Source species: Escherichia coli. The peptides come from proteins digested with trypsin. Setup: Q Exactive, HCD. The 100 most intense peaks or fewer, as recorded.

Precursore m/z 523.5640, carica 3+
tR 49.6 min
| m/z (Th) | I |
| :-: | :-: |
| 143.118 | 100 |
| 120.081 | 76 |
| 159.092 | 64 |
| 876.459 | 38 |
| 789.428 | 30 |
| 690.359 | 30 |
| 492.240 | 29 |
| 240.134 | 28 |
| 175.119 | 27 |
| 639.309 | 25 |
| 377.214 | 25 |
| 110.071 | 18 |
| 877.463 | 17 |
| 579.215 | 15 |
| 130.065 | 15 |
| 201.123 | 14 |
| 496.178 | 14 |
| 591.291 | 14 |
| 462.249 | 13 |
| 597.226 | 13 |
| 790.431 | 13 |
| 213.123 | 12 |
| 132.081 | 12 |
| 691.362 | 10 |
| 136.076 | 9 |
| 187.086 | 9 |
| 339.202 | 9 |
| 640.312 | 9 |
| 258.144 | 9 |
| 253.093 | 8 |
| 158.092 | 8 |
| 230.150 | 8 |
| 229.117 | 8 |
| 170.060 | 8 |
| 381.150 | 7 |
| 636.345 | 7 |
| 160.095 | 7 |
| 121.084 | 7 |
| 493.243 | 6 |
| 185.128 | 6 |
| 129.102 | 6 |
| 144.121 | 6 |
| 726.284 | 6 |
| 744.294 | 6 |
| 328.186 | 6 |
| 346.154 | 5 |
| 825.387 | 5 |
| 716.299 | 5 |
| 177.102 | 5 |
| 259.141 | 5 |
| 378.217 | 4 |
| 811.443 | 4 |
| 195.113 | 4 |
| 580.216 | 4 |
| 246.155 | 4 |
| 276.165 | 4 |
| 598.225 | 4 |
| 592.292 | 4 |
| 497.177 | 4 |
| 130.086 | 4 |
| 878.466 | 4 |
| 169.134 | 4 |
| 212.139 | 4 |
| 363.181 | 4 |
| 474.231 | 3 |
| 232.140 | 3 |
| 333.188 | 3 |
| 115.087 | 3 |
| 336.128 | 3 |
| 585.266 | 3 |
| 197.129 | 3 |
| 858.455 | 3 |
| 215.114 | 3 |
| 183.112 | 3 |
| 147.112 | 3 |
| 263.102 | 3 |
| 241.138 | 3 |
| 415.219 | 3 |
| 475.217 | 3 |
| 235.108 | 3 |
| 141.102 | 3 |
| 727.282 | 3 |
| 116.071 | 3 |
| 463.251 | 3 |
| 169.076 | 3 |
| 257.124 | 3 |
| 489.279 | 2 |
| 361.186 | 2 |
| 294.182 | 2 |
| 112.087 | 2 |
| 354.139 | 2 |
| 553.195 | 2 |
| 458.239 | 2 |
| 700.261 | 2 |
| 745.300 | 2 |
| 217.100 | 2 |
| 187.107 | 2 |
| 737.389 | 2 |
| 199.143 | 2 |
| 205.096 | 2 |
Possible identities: {"[Carbamidomethyl]-ADHDTFWFDTTR": "more likely than not", "ADH[Carbamidomethyl]DTFWFDTTR": "less likely"}
Protein's organism: Escherichia coli
Explained peaks for the leading candidate: 175.119 [y1], 276.165 [y2], 377.214 [y3], 492.240 [y4], 639.309 [y5], 825.387 [y6], 381.150 [b3], 496.178 [b4], 597.226 [b5], 744.294 [b6], 158.092 [y1-NH3], 259.141 [y2-NH3], 474.231 [y4-H2O], 475.217 [y4-NH3], 579.215 [b5-H2O], 726.284 [b6-H2O], 716.299 [a6], 336.128 [internal-HDT-H2O], 354.139 [internal-HDT], 110.071 [H immonium], 112.087 [R-NH3 immonium], 120.081 [F immonium], 159.092 [W immonium], 121.084 [F immonium M+1], 160.095 [W immonium M+1], 378.217 [y3 M+1], 493.243 [y4 M+1], 497.177 [b4 M+1], 580.216 [b5-H2O M+1], 598.225 [b5 M+1], 640.312 [y5 M+1], 727.282 [b6-H2O M+1], 745.300 [b6 M+1]